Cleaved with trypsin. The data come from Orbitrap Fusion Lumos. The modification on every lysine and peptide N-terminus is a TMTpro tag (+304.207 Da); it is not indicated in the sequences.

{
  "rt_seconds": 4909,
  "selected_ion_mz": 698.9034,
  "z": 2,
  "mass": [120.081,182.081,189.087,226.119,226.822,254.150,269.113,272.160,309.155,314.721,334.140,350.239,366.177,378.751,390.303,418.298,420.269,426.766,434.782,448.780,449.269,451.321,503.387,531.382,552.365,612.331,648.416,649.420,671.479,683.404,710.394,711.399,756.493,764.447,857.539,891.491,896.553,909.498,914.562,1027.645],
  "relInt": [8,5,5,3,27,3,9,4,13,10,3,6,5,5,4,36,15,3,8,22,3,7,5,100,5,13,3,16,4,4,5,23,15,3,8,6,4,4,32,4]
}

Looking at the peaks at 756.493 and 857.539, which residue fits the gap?
The separation is 101.046, consistent with threonine (T) at residue mass 101.048.

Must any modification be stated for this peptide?
Modifications to report: none.

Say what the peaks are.
- y1, 182.081
- y2, 269.113
- b1, 418.298
- b2, 531.382
- b5, 756.493
- b6, 857.539
- b7, 914.562
- b8, 1027.645
- b7-H2O, 896.553
- a1, 390.303
- a2, 503.387
- internal TS, 189.087
- internal PAG, 226.119
- internal TGL-H2O, 254.150
- internal TGL, 272.160

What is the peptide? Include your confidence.
LIPAGTGLTSY
Posterior probability: 99%

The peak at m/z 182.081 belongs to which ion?
It is y1 at m/z 182.081: the last residue (Y), charge 1+.

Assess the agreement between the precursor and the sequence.
By calculation the m/z is 698.9040, which means an error of -0.8 ppm.

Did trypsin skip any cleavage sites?
No missed sites.